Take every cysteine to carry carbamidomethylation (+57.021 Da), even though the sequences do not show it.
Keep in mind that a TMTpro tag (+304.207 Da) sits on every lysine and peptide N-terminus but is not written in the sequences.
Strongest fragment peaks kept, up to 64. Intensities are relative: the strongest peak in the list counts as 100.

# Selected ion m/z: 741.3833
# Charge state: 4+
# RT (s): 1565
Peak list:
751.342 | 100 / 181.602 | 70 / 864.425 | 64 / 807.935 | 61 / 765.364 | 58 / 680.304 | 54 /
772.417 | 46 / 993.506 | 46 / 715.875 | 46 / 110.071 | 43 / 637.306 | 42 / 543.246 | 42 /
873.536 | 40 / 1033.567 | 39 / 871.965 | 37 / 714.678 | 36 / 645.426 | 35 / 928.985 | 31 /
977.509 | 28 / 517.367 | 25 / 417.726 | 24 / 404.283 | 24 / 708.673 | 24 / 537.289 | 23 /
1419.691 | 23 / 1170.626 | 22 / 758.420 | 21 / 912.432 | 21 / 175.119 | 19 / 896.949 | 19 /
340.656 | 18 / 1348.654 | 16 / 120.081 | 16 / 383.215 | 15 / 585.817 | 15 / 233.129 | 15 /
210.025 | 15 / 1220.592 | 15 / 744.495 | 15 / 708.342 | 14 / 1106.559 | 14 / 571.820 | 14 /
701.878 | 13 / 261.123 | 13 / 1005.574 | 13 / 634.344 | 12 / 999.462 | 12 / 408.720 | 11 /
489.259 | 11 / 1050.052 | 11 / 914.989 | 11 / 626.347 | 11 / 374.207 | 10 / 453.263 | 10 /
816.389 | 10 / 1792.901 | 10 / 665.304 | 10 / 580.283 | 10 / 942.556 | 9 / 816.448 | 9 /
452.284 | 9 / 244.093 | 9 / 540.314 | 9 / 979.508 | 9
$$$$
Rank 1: VLQVECHPYLAQNELIAHCHAR, 99%
Calculated monoisotopic mass: 2961.5026 Da; Precursor mass error: +0.5 ppm; Explained intensity: 68%; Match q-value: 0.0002; Protein match: Aldo-keto reductase family 1 member A1 (Akr1a1, Q9JII6); Residues: 182-203; Species: Mus musculus; Stretches of unproven order: H20-A21
Interpreted peaks: 110.071 (immonium H), 175.119 (y(1)), 233.129 (internal PY-CO), 244.093 (internal NE), 261.123 (internal PY), 340.656 (y(5)²⁺), 374.207 (internal PYL), 383.215 (y(3)), 404.283 (b(1)), 489.259 (y(8)²⁺), 517.367 (b(2)), 543.246 (y(4)), 580.283 (y(19)⁴⁺), 585.817 (b(7)²⁺), 634.344 (b(8)²⁺), 645.426 (b(3)), 680.304 (y(5)), 715.875 (b(9)²⁺), 744.495 (b(4)), 751.342 (y(6)), 772.417 (b(10)²⁺), 807.935 (b(11)²⁺), 864.425 (y(7)), 871.965 (b(12)²⁺), 873.536 (b(5)), 896.949 (y(15)²⁺), 928.985 (b(13)²⁺), 977.509 (y(8)), 993.506 (b(14)²⁺), 1005.574 (a(6)), 1033.567 (b(6)), 1050.052 (b(15)²⁺), 1106.559 (y(9)), 1170.626 (b(7)), 1220.592 (y(10)), 1348.654 (y(11)), 1419.691 (y(12)), 1792.901 (y(15))

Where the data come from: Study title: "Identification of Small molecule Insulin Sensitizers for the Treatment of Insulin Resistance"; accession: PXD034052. Biological source: Mus musculus. The digesting enzyme was trypsin. How were the spectra acquired? On Orbitrap Eclipse, using HCD.